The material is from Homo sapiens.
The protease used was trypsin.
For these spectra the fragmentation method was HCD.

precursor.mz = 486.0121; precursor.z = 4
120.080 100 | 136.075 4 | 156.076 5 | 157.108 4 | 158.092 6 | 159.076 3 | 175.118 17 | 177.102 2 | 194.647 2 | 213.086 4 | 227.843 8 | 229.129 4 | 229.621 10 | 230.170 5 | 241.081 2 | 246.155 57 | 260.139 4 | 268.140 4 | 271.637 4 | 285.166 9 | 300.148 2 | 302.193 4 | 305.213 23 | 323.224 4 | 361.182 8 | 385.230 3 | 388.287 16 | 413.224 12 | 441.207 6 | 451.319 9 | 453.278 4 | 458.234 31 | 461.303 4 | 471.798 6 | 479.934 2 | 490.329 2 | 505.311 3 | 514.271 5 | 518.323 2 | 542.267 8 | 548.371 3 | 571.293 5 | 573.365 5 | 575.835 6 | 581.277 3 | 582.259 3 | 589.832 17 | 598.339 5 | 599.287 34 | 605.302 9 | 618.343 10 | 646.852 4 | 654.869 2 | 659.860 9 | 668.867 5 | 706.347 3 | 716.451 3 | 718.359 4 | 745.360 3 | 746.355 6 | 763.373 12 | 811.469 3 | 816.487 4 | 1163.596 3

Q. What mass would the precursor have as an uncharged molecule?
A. Neutral mass = 4 × (m/z − 1.00728) = 1940.019 Da.

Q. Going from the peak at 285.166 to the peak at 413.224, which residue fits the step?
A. The spacing comes out at 128.058. That corresponds to glutamine (Q), residue mass 128.059.

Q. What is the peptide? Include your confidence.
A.
* RQQEGFK(tmtpro)GTFPDAR 0.99

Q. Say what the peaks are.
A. imm. F (120.080), y2 (246.155), b5 (599.287), y4 (458.234), whole tag (305.213), y1 (175.118), b7^2 (589.832), y7 (763.373), b3 (413.224), y4^2 (229.621), b8^2 (618.343), y5 (605.302), b9-18^2 (659.860), b2 (285.166), y3 (361.182), b4 (542.267), y1-17 (158.092), b6 (746.355), y4-17 (441.207), y8^2 (598.339), a5 (571.293), b9^2 (668.867), a4 (514.271), int PD (213.086), y2-17 (229.129), b4^2 (271.637), a6 (718.359), y1-18 (157.108), b2-17 (268.140), b5-17 (582.259), y6 (706.347), b5-18 (581.277), int GT (159.076), y7-18 (745.360), a3 (385.230), int K(tmtpro)G (490.329), b5^2 (300.148)

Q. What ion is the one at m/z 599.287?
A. What appears at m/z 599.287 is b5, namely the first 5 residues (RQQEG), charge 1+.

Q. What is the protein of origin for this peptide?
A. Non-POU domain-containing octamer-binding protein (NONO, Q15233), residues 365 to 378.

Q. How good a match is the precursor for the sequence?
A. Calculated m/z: 486.0120; error: +0.2 ppm.

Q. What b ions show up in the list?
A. b2, b3, b4, b5, b6, b7, b8 and b9.